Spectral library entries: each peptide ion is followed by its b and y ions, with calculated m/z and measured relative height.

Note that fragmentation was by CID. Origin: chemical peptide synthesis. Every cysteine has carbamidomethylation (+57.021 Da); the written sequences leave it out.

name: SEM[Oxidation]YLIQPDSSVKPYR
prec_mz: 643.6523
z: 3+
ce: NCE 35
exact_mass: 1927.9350
peaks:
  217.082: 2  # b2
  364.117: 8  # b3
  418.735: 9  # y7++
  435.235: 5  # y3
  476.248: 2  # y8++
  524.775: 60  # y9++
  527.181: 10  # b4
  563.330: 4  # y4
  588.804: 36  # y10++
  662.398: 2  # y5
  701.888: 70  # y12++
  753.349: 16  # b6
  783.420: 100  # y13++
  836.462: 3  # y7
  856.937: 52  # y14++
  877.919: 1  # b15++
  881.407: 7  # b7
  1048.542: 21  # y9

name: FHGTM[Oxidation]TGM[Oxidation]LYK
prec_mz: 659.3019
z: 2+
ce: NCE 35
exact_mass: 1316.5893
peaks:
  285.135: 52  # b2
  310.176: 3  # y2
  342.156: 5  # b3
  586.249: 29  # b10++
  590.239: 7  # b5
  627.317: 100  # y5
  728.365: 5  # y6
  875.400: 3  # y7
  895.344: 2  # b8
  976.448: 5  # y8
  1008.428: 5  # b9
  1033.469: 69  # y9
  1171.491: 5  # b10

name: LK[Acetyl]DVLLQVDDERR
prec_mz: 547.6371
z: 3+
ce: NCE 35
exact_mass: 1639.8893
peaks:
  230.635: 1  # y3++
  284.197: 9  # b2
  288.148: 1  # y4++
  399.224: 3  # b3
  515.767: 2  # y8++
  572.309: 6  # y9++
  575.290: 1  # y4
  621.844: 11  # y10++
  679.357: 100  # y11++
  764.410: 19  # y12++

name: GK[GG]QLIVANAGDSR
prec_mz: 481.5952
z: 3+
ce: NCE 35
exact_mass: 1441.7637
peaks:
  175.119: 2  # y1
  214.616: 1  # b3++
  217.603: 4  # y4++
  253.122: 2  # y5++
  262.151: 13  # y2
  271.158: 2  # b4++
  300.167: 4  # b2
  310.143: 7  # y6++
  327.700: 9  # b5++
  345.662: 14  # y7++
  377.178: 30  # y3
  395.196: 31  # y8++
  412.753: 28  # b7++
  428.225: 4  # b3
  434.199: 78  # y4
  451.738: 14  # y9++
  469.775: 41  # b8++
  505.237: 100  # y5
  508.280: 4  # y10++
  533.804: 5  # b10++
  541.309: 10  # b4
  572.309: 5  # y11++
  591.317: 10  # b11++
  619.279: 38  # y6
  634.833: 2  # b12++
  654.393: 25  # b5
  690.317: 13  # y7
  693.378: 2  # y12++
  753.462: 15  # b6
  789.385: 6  # y8
  824.499: 4  # b7

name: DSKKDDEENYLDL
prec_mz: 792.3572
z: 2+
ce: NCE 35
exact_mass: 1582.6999
peaks:
  247.129: 1  # y2
  360.213: 1  # y3
  459.256: 2  # b4
  474.201: 2  # b8++
  523.276: 2  # y4
  531.223: 2  # b9++
  574.283: 3  # b5
  612.754: 7  # b10++
  627.280: 2  # y10++
  637.319: 7  # y5
  669.296: 25  # b11++
  689.310: 10  # b6
  691.328: 5  # y11++
  726.810: 100  # b12++
  734.844: 22  # y12++
  766.362: 4  # y6
  818.353: 6  # b7
  895.404: 3  # y7
  947.395: 9  # b8
  1010.431: 1  # y8
  1061.438: 7  # b9
  1224.501: 8  # b10
  1253.553: 3  # y10
  1337.586: 2  # b11

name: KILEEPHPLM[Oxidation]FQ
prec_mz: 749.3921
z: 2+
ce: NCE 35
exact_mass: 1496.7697
peaks:
  242.186: 5  # b2
  294.145: 9  # y2
  355.270: 6  # b3
  355.708: 3  # b6++
  424.237: 5  # b7++
  441.180: 11  # y3
  443.218: 3  # y7++
  472.764: 5  # b8++
  484.313: 11  # b4
  507.739: 3  # y8++
  529.306: 5  # b9++
  554.264: 5  # y4
  602.823: 72  # b10++
  613.356: 38  # b5
  628.803: 5  # y10++
  651.317: 78  # y5
  676.358: 100  # b11++
  685.345: 33  # y11++
  710.408: 9  # b6
  788.376: 5  # y6
  847.467: 94  # b7
  885.429: 70  # y7
  944.520: 11  # b8
  1014.471: 20  # y8
  1057.604: 23  # b9
  1143.514: 17  # y9
  1204.639: 16  # b10
  1256.598: 36  # y10
  1351.708: 19  # b11
  1369.682: 14  # y11

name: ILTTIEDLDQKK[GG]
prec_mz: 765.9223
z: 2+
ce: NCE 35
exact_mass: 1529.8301
peaks:
  227.175: 4  # b2
  261.156: 15  # y1
  328.223: 6  # b3
  389.251: 16  # y2
  429.271: 8  # b4
  430.727: 1  # y6++
  495.249: 1  # y7++
  517.309: 35  # y3
  542.355: 11  # b5
  551.791: 8  # y8++
  602.314: 7  # y9++
  632.336: 42  # y4
  635.848: 11  # b11++
  652.838: 79  # y10++
  671.397: 7  # b6
  709.380: 26  # y11++
  745.420: 27  # y5
  786.424: 10  # b7
  860.447: 49  # y6
  899.508: 9  # b8
  989.490: 100  # y7
  1014.535: 28  # b9
  1102.574: 24  # y8
  1142.594: 9  # b10
  1203.622: 17  # y9
  1270.689: 11  # b11
  1304.669: 19  # y10

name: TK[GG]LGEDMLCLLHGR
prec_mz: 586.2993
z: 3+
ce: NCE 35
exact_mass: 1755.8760
peaks:
  185.103: 1  # y3++
  232.140: 9  # y2
  241.645: 1  # y4++
  298.187: 2  # y5++
  344.193: 16  # b2
  369.199: 27  # y3
  378.203: 8  # y6++
  434.745: 5  # y7++
  445.208: 1  # b7++
  457.277: 16  # b3
  482.283: 24  # y4
  500.265: 12  # y8++
  501.750: 2  # b8++
  514.298: 2  # b4
  557.778: 10  # y9++
  595.367: 15  # y5
  622.300: 5  # y10++
  638.307: 2  # b10++
  643.341: 3  # b5
  650.810: 39  # y11++
  694.849: 1  # b11++
  707.352: 100  # y12++
  755.398: 24  # y6
  758.368: 9  # b6
  763.379: 5  # b12++
  791.889: 1  # b13++
  828.421: 3  # y13++
  868.482: 4  # y7
  889.408: 9  # b7
  999.523: 1  # y8
  1002.492: 5  # b8
  1162.523: 2  # b9